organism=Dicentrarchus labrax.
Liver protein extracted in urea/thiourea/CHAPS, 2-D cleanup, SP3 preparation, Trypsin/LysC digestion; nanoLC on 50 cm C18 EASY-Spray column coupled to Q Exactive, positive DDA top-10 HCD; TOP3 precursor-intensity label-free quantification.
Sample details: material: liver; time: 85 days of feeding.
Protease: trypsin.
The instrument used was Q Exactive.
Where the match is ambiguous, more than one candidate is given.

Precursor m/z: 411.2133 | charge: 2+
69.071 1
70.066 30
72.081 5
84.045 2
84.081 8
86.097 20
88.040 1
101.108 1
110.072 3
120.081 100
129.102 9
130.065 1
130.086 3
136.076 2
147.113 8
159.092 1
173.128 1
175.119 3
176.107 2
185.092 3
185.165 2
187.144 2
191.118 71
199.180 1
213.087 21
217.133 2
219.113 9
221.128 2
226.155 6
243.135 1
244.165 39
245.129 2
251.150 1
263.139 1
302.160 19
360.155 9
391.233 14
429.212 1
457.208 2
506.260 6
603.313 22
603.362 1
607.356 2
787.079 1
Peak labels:
147.113	y(1) +K
244.165	y(2) +P
391.233	y(3) +F
506.260	y(4) +D
603.313	y(5) +P
302.160	y(5)^2+
219.113	b(2) +AF
129.102	y(1)-18
130.086	y(1)-17
226.155	y(2)-18
191.118	a(2)
185.092	internal PD-28
213.087	internal PD
217.133	internal FP-28
245.129	internal FP
360.155	internal FPD
457.208	internal PDFP
70.066	imm P
84.081	imm K-17
88.040	imm D
101.108	imm K
120.081	imm F
Sequences that fit:
  AFPDFPK - very strong
Chemical formula: C41H56N8O10; Theoretical neutral mass: 820.4119 Da; Intensity explained: 87%; Backbone bonds with an ion: 5 of 6; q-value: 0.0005; Source protein: Adenine phosphoribosyltransferase (aprt, A0A8P4GEQ2); Location: 18-24; Residues whose order the peaks leave open: A1-F2